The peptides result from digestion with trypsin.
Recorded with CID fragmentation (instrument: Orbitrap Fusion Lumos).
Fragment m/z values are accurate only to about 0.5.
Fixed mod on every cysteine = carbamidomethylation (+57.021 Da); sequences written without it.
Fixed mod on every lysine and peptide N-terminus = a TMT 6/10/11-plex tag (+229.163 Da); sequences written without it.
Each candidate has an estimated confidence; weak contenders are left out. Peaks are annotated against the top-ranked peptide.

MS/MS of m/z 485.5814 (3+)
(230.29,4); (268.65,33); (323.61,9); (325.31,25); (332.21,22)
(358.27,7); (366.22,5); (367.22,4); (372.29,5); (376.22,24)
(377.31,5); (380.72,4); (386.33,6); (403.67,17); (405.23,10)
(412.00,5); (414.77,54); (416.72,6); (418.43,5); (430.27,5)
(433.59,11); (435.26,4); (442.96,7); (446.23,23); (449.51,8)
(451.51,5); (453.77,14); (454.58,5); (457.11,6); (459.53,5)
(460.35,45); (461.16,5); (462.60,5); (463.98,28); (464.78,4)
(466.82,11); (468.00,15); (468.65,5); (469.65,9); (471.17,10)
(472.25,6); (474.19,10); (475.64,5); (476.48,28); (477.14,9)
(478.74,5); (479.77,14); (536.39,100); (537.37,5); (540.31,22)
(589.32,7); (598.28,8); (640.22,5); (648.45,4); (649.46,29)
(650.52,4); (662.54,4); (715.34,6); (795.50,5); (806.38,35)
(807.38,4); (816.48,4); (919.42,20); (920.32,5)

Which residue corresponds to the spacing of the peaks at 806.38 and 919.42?
Gap 113.04: leucine or isoleucine (L/I), residue mass 113.08.

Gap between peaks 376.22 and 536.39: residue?
The gap amounts to 160.17; the matching residue is cysteine (C) with carbamidomethylation at residue mass 160.03.

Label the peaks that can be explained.
y1 +K 376.22, y2 +C 536.39, y2 2+ 268.65, y3 +I 649.46, y3 2+ 325.31, y4 2+ +C 405.23, y5 2+ +G 433.59, b3 +CAQ 589.32, b4 2+ +G 323.61, b5 +C 806.38, b5 2+ 403.67, b6 +I 919.42, b6 2+ 460.35, b7 2+ +C 540.31, y1-H2O 358.27, parent-H2O 3+ 479.77, y1 isotope 377.31, y2 isotope 537.37, y3 isotope 650.52, b5 isotope 807.38, b6 isotope 920.32

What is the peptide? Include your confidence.
CAQGCICK (confidence 99%)

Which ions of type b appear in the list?
b3, b4, b5, b6 and b7.

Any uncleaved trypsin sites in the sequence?
It has none.

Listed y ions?
y1, y2, y3, y4 and y5.

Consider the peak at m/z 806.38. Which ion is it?
The annotation at m/z 806.38 is b5, which stands for the first 5 residues (CAQGC), charge 1+.